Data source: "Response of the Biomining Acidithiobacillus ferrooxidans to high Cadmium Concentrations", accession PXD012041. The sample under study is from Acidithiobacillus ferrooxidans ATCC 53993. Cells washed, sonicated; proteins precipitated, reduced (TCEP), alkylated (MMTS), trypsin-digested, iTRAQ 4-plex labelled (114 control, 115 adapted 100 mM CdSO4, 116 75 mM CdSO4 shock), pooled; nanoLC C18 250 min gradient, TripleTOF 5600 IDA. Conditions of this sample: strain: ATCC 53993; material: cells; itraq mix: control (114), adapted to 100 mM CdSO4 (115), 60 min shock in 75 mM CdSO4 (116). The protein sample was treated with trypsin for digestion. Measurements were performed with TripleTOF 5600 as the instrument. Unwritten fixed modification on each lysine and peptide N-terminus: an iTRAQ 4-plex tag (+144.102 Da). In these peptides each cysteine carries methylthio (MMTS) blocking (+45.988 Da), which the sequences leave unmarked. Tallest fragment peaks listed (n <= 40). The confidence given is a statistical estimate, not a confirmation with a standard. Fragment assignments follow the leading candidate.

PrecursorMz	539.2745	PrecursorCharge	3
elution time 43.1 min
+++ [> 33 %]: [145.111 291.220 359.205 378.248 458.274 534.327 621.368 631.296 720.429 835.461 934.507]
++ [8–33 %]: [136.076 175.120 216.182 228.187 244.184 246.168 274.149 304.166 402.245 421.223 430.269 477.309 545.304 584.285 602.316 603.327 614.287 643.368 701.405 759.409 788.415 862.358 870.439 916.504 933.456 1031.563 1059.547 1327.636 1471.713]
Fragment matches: intact tag = 145.111 | y(5)+ = 631.296 | b(1)+ = 274.149 | b(3)+ = 584.285 | y(2)+ = 304.166 | y(1)+ = 175.120 | y(5)-NH3+ = 614.287 | imm(Y) = 136.076 | b(2)+ = 421.223
ID: EFYEKPTEER (0.90)
Mods: only the fixed ones
Elemental formula: C67[13C]6H110N16[15N]2O23
Cleavages seen: 6 of 9
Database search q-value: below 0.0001
Source protein: Small ribosomal subunit protein bS21 (rpsU, B5ELK7)
Protein positions: 36-45
Taxon: Acidithiobacillus ferrooxidans